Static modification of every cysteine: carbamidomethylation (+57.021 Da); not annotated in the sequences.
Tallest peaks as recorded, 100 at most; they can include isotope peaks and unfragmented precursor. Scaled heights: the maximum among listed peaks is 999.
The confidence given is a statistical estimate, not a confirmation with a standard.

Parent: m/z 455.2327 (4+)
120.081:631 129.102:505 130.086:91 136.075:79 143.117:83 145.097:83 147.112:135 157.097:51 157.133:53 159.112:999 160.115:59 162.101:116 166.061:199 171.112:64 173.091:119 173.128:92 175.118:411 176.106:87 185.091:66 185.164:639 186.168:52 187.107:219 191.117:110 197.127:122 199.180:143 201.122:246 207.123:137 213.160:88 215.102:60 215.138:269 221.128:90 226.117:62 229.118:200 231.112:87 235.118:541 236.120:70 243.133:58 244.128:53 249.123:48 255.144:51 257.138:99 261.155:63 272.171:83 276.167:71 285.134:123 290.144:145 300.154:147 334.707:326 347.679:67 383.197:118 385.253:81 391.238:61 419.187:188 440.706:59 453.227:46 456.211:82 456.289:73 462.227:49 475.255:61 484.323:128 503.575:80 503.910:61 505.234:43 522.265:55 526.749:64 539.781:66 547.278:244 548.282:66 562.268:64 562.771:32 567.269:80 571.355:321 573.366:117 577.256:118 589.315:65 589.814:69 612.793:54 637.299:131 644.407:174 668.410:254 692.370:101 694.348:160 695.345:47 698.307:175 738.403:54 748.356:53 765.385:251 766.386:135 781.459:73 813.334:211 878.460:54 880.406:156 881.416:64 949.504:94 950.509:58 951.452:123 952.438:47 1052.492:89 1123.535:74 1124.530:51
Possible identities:
#1 VIPHFTATADAFKEDR (confident)
Mods: none
Chemical formula: C82H124N22O25
Calculated monoisotopic mass: 1816.9108 Da
Precursor error: -5.0 ppm
Share of listed intensity explained: 34%
Bond coverage: 13 of 15
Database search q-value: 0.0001
Organism: Mus musculus
Measured neutral mass: 1816.902 Da
Fragment assignments:
mz,ion
185.164,a2
120.081,imm(F)
175.118,y1
215.138,b4-H2O^2
765.385,y6
547.278,y4
419.187,y3
694.348,y5
880.406,y7
290.144,y2
766.386,y6 M+1
951.452,y8
383.197,y6^2
1052.492,y9
213.160,b2
503.575,y13^3
1123.535,y10
347.679,y5^2
548.282,y4 M+1
881.416,y7 M+1
562.268,y10^2
526.749,y9^2
226.117,internal ATA-H2O
503.910,y13^3 M+1
440.706,y7^2
612.793,y11^2
244.128,internal ATA
748.356,y6-NH3
186.168,a2 M+1
1124.530,y10 M+1
695.345,y5 M+1
562.771,y10^2 M+1

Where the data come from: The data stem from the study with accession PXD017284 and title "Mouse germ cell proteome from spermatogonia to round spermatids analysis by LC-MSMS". The biological material was derived from Mus musculus. Recorded for this sample: material: male germ cells; fraction: fraction 3. Enzyme used for proteolysis: trypsin. These are HCD spectra acquired on Q Exactive HF.